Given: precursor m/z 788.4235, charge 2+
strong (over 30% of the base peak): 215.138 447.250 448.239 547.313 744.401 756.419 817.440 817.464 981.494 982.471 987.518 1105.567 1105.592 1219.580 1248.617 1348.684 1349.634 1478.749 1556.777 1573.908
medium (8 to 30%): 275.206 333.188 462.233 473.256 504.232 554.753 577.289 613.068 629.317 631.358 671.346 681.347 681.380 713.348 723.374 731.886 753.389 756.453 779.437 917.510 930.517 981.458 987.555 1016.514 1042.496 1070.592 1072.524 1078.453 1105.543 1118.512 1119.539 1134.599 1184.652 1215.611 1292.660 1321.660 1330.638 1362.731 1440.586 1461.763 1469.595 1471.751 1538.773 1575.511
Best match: ITLNM[+15.9949]GLGEAIGDKK
Conf.: very strong, 99%
Modifications: oxidation on M5
Elemental formula: C67H118N18O23S
Theoretical neutral mass: 1574.8338 Da
Bond coverage: 10 of 14
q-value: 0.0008
Assignments: 756.42 -> parent-CH4SO(2+) | 1248.62 -> y12 | 817.44 -> y8 | 447.25 -> y4 | 215.14 -> b2 | 275.21 -> y2 | 731.89 -> y14(2+) | 987.56 -> y10 | 681.35 -> y13(2+) | 1016.51 -> b10 | 930.52 -> y9 | 1134.60 -> y11 | 723.37 -> y14-NH3(2+)

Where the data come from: Proteolytic enzyme: trypsin. The measurements were made on Q Exactive HF.